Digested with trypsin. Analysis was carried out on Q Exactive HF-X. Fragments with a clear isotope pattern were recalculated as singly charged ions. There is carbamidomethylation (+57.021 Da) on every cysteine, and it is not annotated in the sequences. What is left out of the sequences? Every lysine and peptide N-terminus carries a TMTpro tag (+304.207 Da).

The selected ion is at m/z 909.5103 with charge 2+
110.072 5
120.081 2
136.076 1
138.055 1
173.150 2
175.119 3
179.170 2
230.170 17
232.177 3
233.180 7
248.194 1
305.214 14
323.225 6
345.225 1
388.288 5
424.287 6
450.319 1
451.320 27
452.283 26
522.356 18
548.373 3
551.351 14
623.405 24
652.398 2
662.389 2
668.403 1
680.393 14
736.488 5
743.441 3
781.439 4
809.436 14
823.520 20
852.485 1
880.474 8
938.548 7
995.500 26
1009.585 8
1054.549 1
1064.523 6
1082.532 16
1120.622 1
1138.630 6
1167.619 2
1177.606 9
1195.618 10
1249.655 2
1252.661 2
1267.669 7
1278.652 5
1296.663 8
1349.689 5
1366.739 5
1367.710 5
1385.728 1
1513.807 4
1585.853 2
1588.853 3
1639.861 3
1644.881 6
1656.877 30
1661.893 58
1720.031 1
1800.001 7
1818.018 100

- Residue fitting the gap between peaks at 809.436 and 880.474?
  The interval measures 71.038 and matches alanine (A), residue mass 71.037.

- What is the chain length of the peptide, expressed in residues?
  11 residues in total.

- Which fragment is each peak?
    451.320 y1
  522.356 y2
  623.405 y3
  736.488 y4
  823.520 y5
  938.548 y6
  1009.585 y7
  1138.630 y8
  1267.669 y9
  1366.739 y10
  452.283 b1
  551.351 b2
  680.393 b3
  809.436 b4
  880.474 b5
  995.500 b6
  1082.532 b7
  1195.618 b8
  1296.663 b9
  1367.710 b10
  1120.622 y8-H2O
  1249.655 y9-H2O
  662.389 b3-H2O
  1064.523 b7-H2O
  1177.606 b8-H2O
  1278.652 b9-H2O
  1349.689 b10-H2O
  424.287 a1
  652.398 a3
  781.439 a4
  1167.619 a8
  1818.018 prec
  120.081 immonium F
  305.214 intact tag

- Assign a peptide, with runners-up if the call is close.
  {"FVEEADSITAK": "very strong, 99%"}

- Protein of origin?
  mRNA cap guanine-N(7) methyltransferase (RNMT, A0A9F5MPS1), residues 12 to 22.

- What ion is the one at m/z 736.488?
  Ion y4 is the peak at m/z 736.488: the last 4 residues (ITAK), charge 1+.

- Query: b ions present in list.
  b1, b2, b3, b4, b5, b6, b7, b8, b9 and b10.